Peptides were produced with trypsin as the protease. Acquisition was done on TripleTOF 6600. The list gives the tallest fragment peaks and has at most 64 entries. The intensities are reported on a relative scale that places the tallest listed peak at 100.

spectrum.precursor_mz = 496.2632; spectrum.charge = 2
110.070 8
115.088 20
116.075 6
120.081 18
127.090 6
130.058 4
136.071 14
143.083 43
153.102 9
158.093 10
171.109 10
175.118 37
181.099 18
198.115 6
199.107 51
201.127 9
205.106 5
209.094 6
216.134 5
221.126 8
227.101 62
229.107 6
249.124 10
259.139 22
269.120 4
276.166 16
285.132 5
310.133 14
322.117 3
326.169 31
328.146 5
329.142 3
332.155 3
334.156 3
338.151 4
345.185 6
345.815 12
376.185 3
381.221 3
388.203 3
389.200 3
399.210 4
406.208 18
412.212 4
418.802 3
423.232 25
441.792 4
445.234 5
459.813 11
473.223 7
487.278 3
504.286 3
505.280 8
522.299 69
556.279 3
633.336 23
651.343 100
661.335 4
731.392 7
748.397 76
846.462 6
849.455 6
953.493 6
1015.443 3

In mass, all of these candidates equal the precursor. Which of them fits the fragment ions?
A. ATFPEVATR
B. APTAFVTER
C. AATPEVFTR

(C)
Looking at matched b and y ions, we get 2 for A, 4 for B and 8 for C.

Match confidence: 0.99
Ion assignments:
a2 115.09
imm(F) 120.08
b2 143.08
y1-NH3 158.09
y1 175.12
internal-TP 199.11
a3 216.13
internal-FT-CO 221.13
internal-PE 227.10
internal-FT 249.12
y2-NH3 259.14
y2 276.17
internal-PEV 326.17
internal-EVF 376.19
y3-NH3 406.21
y3 423.23
y4-H2O 504.29
y4-NH3 505.28
y4 522.30
y5-H2O 633.34
y5 651.34
y6 748.40
y7 849.46